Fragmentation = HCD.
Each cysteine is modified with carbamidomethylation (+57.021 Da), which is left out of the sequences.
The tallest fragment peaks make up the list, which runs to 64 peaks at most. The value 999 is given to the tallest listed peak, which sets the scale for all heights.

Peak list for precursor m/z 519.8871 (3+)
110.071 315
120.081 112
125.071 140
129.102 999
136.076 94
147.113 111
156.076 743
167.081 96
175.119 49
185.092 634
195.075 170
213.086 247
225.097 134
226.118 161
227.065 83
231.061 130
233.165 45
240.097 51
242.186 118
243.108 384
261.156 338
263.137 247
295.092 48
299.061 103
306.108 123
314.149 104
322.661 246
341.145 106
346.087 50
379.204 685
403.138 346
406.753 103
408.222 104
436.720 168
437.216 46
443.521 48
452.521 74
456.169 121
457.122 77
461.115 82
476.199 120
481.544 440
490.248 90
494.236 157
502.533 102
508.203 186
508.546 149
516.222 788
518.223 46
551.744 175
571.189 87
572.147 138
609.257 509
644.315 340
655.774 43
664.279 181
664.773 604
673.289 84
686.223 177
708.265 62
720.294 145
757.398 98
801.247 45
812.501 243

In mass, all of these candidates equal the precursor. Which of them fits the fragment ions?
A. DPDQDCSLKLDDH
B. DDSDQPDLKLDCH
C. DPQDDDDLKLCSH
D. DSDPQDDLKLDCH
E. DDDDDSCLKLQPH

(C)
Matches among the b and y ions: 7 for A, 2 for B, 18 for C, 1 for D and 4 for E.

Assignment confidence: secure, 99%
Peak labels:
ion	m/z
y4	516.222
y1	156.076
y6^2+	379.204
a2	185.092
y11-NH3^2+	664.773
y10^2+	609.257
y12^3+	481.544
y2	243.108
y3	403.138
y5	644.315
imm. H	110.071
b2	213.086
y5^2+	322.661
y11-H2O^2+	664.279
b6	686.223
y9^2+	551.744
b2-H2O	195.075
y7^2+	436.720
int PQ	226.118
y8^2+	494.236
y2-H2O	225.097
int DD	231.061
b4	456.169
int LK	242.186
b3	341.145
y5-NH3^2+	314.149
y6	757.398
y11^2+	673.289
int DDDD	461.115
int DDD	346.087
b7	801.247